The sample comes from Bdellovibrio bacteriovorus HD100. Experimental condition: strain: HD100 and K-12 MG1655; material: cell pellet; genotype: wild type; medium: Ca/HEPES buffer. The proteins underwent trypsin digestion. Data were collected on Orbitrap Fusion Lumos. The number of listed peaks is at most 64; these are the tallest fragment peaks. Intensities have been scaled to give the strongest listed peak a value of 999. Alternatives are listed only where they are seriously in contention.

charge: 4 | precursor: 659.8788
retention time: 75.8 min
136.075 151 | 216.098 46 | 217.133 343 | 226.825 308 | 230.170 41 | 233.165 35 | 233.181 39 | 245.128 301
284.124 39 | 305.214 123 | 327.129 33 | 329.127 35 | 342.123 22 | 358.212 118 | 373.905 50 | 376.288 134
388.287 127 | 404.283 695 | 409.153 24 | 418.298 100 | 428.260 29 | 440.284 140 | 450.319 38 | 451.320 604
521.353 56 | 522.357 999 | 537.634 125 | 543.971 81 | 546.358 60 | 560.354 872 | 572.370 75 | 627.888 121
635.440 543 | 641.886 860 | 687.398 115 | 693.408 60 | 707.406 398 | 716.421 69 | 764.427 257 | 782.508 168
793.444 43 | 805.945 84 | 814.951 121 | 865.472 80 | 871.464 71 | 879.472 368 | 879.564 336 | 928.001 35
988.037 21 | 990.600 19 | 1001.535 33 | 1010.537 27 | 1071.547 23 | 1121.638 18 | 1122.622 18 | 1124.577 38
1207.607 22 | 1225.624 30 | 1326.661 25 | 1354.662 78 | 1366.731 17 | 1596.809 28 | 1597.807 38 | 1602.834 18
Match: [TMTpro]-VPADK[TMTpro]YMNTEPFLAK[TMTpro] (very strong)
Molecular formula: C103[13C]21H197N21[15N]6O32S
Error: -0.2 ppm
Cleavages seen: 13 of 14
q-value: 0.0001
From protein: Isocitrate dehydrogenase [NADP] (icdA, Q6MH39)
Residues: 384-398
Order taken from the database: P2-A3
Annotation: Imm-Y = 136.075 | NT internal = 216.098 | PF-CO internal = 217.133 | PF internal = 245.128 | PAD internal = 284.124 | intact tag = 305.214 | PFL internal = 358.212 | a1 = 376.288 | b1 = 404.283 | YMN internal = 409.153 | y5++ = 440.284 | y1 = 451.320 | y2 = 522.357 | b5++ = 560.354 | b3 = 572.370 | y3 = 635.440 | b6++ = 641.886 | b4 = 687.398 | b7++ = 707.406 | PADK[TMTpro] internal = 716.421 | b8++ = 764.427 | y4 = 782.508 | b9-H2O++ = 805.945 | b9++ = 814.951 | b10++ = 879.472 | y5 = 879.564 | b11++ = 928.001 | y6-H2O = 990.600 | b12++ = 1001.535